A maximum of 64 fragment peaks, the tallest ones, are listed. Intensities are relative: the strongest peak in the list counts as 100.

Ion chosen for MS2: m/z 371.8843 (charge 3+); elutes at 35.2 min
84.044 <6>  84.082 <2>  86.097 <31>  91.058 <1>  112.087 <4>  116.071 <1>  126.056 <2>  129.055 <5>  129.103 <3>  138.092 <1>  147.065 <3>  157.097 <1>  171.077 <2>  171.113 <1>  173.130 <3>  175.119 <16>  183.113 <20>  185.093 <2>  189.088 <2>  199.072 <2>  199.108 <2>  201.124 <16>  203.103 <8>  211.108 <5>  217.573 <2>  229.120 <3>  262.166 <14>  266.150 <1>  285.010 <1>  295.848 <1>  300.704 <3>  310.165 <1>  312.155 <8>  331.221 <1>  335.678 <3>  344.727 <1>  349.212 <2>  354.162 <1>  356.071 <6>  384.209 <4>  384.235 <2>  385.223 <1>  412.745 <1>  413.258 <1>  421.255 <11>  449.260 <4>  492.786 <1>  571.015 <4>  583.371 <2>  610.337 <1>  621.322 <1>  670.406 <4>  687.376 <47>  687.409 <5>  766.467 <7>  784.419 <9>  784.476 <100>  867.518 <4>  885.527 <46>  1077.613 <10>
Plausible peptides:
- EVTPSAVVRR - very high, 99%
Precursor mass error: +0.8 ppm
Matched intensity: 55%
Precursor neutral mass: 1112.631 Da
Ion assignments: 84.044 immonium E-H2O, 112.087 immonium R-NH3, 157.097 internal PS-CO, 171.113 internal AV, 175.119 y1, 185.093 internal PS, 199.108 internal TP, 201.124 a2, 211.108 b2-H2O, 229.120 b2, 262.166 y7+++, 295.848 y8+++, 300.704 y5++, 312.155 b3-H2O, 331.221 y2, 384.235 y7-NH3++, 413.258 y3-NH3, 583.371 y5-NH3, 670.406 y6-NH3, 766.467 y7-H2O, 784.476 y7, 867.518 y8-H2O, 885.527 y8

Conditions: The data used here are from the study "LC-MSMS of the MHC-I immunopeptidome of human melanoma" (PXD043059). Organism(s): Homo sapiens. Sample conditions: extract: MHC class I immunoprecipitated peptides. The analysis was done without digesting the sample with a protease. These spectra were measured on orbitrap.